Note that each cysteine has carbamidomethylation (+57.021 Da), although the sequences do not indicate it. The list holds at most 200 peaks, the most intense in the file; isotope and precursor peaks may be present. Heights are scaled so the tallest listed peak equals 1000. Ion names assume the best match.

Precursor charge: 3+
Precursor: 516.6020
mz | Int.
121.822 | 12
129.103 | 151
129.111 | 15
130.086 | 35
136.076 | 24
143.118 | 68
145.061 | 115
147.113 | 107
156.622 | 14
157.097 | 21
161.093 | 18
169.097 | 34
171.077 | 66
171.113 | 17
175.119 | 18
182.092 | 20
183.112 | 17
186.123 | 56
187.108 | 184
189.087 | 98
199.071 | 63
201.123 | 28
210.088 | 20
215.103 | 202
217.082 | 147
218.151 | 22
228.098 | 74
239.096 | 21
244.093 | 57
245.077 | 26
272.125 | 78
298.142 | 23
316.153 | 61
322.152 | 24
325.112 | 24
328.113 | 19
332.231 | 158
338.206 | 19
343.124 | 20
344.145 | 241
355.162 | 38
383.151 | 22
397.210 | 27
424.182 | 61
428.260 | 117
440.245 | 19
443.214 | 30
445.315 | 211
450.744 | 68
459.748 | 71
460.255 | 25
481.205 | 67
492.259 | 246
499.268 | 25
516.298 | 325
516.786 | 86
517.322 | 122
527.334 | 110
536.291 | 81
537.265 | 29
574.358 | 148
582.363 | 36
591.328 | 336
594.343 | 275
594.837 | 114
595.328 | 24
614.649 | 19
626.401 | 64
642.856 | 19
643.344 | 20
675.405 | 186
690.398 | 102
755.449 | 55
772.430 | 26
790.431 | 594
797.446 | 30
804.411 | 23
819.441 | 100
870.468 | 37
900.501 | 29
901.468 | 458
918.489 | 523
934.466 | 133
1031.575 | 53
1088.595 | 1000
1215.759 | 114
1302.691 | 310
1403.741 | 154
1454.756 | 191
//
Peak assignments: 129.103: y(1)-H2O, 130.086: y(1)-NH3, 143.118: internal-GL-CO, 145.061: b(2), 147.113: y(1), 157.097: internal-VG, 161.093: internal-ST-CO, 171.077: internal-ST-H2O, 171.113: internal-GL, 186.123: internal-GK, 187.108: internal-DV-CO, 189.087: internal-ST, 199.071: internal-TD-H2O, 215.103: internal-DV, 217.082: internal-TD, 228.098: b(3)-H2O, 244.093: internal-QD, 272.125: internal-DVG, 298.142: internal-TDV-H2O, 316.153: internal-TDV, 332.231: y(3), 338.206: y(6) 2+, 343.124: b(4)-H2O, 445.315: y(4), 450.744: y(8)-H2O 2+, 459.748: y(8) 2+, 536.291: y(10)-NH3 2+, 574.358: y(5), 594.343: y(11) 2+, 643.344: y(12)-NH3 2+, 675.405: y(6), 772.430: y(7)-H2O, 790.431: y(7), 901.468: y(8)-NH3, 918.489: y(8), 1031.575: y(9), 1088.595: y(10), 1302.691: y(12), 1403.741: y(13)
Leading candidate: GSTDVGLQDTEIGKK, 0.99
Modifications: none; Formula: C64H110N18O26; Theoretical neutral mass: 1546.7839 Da; Mass error: +0.2 ppm; Backbone bonds with an ion: 12 of 14; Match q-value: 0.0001; From protein: Neurogenic locus Notch protein (LOC113494028, A0A7E5VI76); Species: Trichoplusia ni; Precursor neutral mass: 1546.784 Da

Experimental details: Species listed for the study: Spodoptera frugiperda and Trichoplusia ni. Experimental condition: strain: High Five; material: cells; extract: tryptic peptides, high pH reversed-phase prefractionated; method: MaxQuant Andromeda peak list, HCD FTMS. Proteins were subjected to digestion with trypsin. Note that fragments of known charge are reported as if singly charged.